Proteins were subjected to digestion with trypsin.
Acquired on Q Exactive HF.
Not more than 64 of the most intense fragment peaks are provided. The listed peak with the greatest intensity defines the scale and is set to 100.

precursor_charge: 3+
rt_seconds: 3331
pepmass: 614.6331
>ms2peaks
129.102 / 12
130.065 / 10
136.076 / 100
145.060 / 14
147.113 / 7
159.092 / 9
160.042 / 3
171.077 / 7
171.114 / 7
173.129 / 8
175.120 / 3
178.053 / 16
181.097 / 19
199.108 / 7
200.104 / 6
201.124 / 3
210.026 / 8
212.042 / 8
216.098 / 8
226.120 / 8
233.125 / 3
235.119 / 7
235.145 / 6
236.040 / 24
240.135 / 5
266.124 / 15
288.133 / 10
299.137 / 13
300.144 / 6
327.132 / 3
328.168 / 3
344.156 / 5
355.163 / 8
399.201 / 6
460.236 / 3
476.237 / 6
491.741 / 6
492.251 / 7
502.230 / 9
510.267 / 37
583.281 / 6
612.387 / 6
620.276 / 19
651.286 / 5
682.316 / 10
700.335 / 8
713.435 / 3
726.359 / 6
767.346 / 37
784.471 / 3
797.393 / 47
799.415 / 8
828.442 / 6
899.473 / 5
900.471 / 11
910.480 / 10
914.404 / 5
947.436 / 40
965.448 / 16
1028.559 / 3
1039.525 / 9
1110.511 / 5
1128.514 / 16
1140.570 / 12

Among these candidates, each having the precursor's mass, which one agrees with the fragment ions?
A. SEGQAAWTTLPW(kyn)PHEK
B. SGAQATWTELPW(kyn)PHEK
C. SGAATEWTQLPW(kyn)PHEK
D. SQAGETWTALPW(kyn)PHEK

B, peptide SGAQATWTELPW(kyn)PHEK. Matches (b and y ions) = 6 for A, 11 for B, 8 for C and 8 for D.

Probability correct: 0.90
Marked peaks: 797.393 y6; 510.267 y4; 145.060 b2; 129.102 y1-H2O; 1140.570 y9; 910.480 y7; 1039.525 y8; 159.092 imm(W); 700.335 y5; 216.098 b3; 492.251 y4-H2O; 147.113 y1; 399.201 y6++; 914.404 b9-H2O; 651.286 internal PW(kyn)PHE; 344.156 b4; 327.132 b4-NH3